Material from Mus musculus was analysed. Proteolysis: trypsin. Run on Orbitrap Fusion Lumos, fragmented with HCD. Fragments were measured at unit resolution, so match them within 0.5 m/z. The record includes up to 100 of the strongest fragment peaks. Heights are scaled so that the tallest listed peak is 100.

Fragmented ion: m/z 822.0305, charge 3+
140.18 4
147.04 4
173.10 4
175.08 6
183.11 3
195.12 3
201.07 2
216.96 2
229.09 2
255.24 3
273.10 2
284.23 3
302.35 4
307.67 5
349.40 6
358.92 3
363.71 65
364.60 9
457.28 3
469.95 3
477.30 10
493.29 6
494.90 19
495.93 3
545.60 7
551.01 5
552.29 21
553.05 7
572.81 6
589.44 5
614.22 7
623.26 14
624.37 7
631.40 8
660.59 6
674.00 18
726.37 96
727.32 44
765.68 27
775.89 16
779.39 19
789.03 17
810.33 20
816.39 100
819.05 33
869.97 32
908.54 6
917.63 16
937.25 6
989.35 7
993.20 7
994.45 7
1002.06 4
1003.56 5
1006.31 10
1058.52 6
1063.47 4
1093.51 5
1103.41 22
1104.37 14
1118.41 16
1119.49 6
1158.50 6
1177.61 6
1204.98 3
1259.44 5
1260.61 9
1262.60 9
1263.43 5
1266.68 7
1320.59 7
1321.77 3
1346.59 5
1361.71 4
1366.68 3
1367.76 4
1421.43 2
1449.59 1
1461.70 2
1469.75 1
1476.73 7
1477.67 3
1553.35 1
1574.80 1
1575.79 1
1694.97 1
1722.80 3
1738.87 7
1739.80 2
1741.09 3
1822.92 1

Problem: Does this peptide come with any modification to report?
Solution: No reportable modification.

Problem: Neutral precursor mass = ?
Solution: 2463.070 Da [(m/z − 1.00728) × 3].

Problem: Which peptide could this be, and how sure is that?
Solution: RTQSNDTSLDSGVDMNEHQSSR (very strong)

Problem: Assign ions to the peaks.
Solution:
816.39,precursor-H2O^3
726.37,y6-NH3
727.32,y6-NH3 M+1
1103.41,y9
552.29,y9^2
494.90,y8^2
674.00,y12^2
1118.41,b10
1104.37,y9 M+1
623.26,b12-NH3^2 or b12-H2O^2
477.30,y4
1262.60,b12
1476.73,b14
994.45,b18^2
614.22,y5
1119.49,b10 M+1
175.08,y1
1058.52,b19^2
1263.43,b12 M+1
1346.59,y12
307.67,y5^2
1259.44,y11
1003.56,b9
1361.71,b13
1477.67,b14 M+1
1461.70,y13
1574.80,y14
1575.79,y14 M+1

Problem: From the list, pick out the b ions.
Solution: b9, b10, b12, b13, b14, b18 and b19.

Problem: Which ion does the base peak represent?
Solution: m/z 816.39 is assigned as precursor-H2O^3, that is, the whole peptide after loss of water.

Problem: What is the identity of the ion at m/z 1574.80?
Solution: That's y14 at m/z 1574.80, in other words the last 14 residues (LDSGVDMNEHQSSR), charge 1+.